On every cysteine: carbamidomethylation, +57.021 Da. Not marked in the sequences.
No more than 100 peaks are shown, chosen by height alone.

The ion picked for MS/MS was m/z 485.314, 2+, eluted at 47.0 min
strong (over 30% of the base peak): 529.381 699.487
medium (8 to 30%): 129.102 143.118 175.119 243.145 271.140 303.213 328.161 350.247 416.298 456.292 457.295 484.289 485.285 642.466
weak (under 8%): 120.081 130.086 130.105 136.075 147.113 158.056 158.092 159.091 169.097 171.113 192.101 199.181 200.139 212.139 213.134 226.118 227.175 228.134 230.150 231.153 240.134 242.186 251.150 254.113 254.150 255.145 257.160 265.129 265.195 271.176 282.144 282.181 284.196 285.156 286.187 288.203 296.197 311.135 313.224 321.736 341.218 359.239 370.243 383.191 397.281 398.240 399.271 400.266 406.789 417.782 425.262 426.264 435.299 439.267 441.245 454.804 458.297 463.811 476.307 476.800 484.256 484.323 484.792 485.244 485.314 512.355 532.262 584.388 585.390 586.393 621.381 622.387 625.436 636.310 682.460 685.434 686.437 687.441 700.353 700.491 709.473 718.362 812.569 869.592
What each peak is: 175.119 is y_1, 303.213 is y_2, 416.298 is y_3, 529.381 is y_4, 265.195 is y_4++, 642.466 is y_5, 321.736 is y_5++, 699.487 is y_6, 350.247 is y_6++, 812.569 is y_7, 406.789 is y_7++, 869.592 is y_8, 435.299 is y_8++, 158.056 is b_2, 271.140 is b_3, 328.161 is b_4, 441.245 is b_5, 158.092 is y_1-NH3, 286.187 is y_2-NH3, 399.271 is y_3-NH3, 512.355 is y_4-NH3, 625.436 is y_5-NH3, 313.224 is y_5-NH3++, 682.460 is y_6-NH3, 243.145 is a_3, 476.307 is parent-H2O++, 476.800 is parent-NH3++, 485.314 is parent++, 143.118 is int. GL-CO, 171.113 is int. GL, 199.181 is int. LI-CO, 227.175 is int. LI, 228.134 is int. GLG, 242.186 is int. LK, 284.196 is int. LGL, 341.218 is int. GLGL, 397.281 is int. LGLI, 700.491 is y_6 iso1
Best candidate: [Carbamyl]-GGLGLILKR - firm
Modifications: carbamylation on the N-terminus
Formula: C43H80N14O11
Calculated monoisotopic mass: 968.6131 Da
Share of listed intensity explained: 68%
Cleavages seen: 8 of 8
Source protein: 26S proteasome non-ATPase regulatory subunit 10 (PSMD10, O75832)
Species: Homo sapiens
Precursor neutral mass: 968.613 Da

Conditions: Origin (species): Homo sapiens. Experimental condition: clinical group: histologically normal; time: adult; material: natural killer cells; extract: basic reversed-phase peptide fractionation; method: basic reversed-phase fractionation, LTQ Orbitrap Elite; fraction: 24. The proteins had been digested by trypsin. Ions fragmented via HCD.